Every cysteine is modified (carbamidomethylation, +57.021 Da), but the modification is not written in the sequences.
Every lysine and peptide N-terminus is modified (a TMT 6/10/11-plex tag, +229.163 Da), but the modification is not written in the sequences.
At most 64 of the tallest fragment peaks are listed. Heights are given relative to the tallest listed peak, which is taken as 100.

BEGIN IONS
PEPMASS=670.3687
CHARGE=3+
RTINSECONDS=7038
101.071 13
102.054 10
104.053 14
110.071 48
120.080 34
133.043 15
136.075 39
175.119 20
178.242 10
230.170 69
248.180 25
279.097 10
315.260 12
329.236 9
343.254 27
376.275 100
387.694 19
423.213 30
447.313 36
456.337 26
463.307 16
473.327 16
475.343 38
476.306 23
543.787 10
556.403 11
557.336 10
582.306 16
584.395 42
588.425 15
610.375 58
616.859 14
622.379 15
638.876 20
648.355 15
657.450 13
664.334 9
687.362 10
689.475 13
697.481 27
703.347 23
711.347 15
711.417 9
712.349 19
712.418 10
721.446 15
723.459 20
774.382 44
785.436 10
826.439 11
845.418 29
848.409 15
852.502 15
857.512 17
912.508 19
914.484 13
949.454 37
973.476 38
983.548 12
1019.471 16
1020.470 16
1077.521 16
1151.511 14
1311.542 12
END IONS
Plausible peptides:
1) AEGSEAAQLAEIYAK (secure)
Modifications: only the fixed ones
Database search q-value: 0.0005
Observed mass: 2008.084 Da
Order not fixed by the main ion series: A1-E5, L9-A10
Assignments: y_1 (376.275), y_2 (447.313), y_3 (610.375), y_4 (723.459), y_5 (852.502), b_5 (703.347), b_6 (774.382), b_7 (845.418), b_8 (973.476), Imm-Q (101.071), Imm-E (102.054), Imm-Y (136.075), whole tag (230.170)

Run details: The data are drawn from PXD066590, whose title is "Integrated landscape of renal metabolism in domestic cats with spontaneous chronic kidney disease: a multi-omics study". The material is from Felis catus. Experimental condition: material: kidney cortex. Digestion protease: trypsin. The spectra were recorded on Orbitrap Fusion Lumos.